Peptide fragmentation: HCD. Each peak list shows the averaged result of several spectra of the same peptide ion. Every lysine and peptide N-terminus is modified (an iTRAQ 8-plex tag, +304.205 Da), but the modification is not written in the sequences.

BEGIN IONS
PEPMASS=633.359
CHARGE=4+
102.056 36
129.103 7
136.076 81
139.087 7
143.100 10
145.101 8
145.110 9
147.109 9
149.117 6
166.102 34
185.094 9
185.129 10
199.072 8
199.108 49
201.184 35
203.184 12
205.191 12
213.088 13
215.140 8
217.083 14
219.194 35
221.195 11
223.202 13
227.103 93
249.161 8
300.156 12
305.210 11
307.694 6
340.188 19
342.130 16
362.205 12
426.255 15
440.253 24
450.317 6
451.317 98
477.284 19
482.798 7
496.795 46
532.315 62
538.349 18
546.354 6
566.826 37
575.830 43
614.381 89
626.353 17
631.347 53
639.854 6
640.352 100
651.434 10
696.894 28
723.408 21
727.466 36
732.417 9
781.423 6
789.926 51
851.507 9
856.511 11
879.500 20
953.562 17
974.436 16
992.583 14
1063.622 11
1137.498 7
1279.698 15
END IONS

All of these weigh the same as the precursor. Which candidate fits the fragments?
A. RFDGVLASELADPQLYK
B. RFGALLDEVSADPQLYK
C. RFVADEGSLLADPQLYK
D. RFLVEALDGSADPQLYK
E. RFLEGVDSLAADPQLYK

A, i.e. RFDGVLASELADPQLYK.

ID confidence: 0.99
Annotation:
mz,ion
640.35,b9(2+)
451.32,y1
614.38,y2
136.08,Y immonium
532.32,b7(2+)
631.35,b9-H2O(2+)
789.93,b12(2+)
496.80,b6(2+)
575.83,b8(2+)
566.83,b8-H2O(2+)
727.47,y3
102.06,E immonium
696.89,b10(2+)
440.25,b5(2+)
723.41,b3
879.50,b5
1279.70,b9
217.08,internal SE
992.58,b6
213.09,internal DP
300.16,internal LAD
362.21,b3(2+)
305.21,tag ion
1063.62,b7
185.13,internal LA
732.42,b11(2+)
185.09,internal DP-CO
851.51,a5
199.07,internal SE-H2O
307.69,y2(2+)